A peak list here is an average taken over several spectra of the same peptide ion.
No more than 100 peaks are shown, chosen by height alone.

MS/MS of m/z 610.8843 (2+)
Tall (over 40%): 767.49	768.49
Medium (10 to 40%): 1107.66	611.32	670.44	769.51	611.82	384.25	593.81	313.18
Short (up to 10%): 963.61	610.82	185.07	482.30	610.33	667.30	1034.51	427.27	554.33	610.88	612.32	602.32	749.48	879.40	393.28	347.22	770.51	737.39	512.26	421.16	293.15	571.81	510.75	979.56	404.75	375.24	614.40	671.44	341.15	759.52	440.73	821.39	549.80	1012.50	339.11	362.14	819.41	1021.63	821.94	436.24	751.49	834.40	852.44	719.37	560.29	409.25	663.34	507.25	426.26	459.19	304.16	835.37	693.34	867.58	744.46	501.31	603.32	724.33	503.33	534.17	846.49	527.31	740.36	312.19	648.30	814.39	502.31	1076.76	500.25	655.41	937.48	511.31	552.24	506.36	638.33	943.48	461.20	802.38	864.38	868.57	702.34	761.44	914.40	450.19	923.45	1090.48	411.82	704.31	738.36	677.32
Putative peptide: LSGPVPPLLLSK
Estimated probability: 99%
Next best: -
Mods: none
Elemental formula: C58H101N13O15
Monoisotopic mass: 1219.7540 Da
Peak labels:
347.22 → y_3 +LSK
670.44 → y_6 +PLL
767.49 → y_7 +P
384.25 → y_7^2
963.61 → y_9 +PV
482.30 → y_9^2
1107.66 → y_11 +SG
554.33 → y_11^2
761.44 → b_8
749.48 → y_7-H2O
375.24 → y_7-H2O^2
436.24 → b_5-H2O
610.88 → precursor^2
671.44 → y_6 13C
768.49 → y_7 13C
769.51 → y_7 13C2
770.51 → y_7 13C3

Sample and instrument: Organism of origin: Zea mays. Ions fragmented via CID.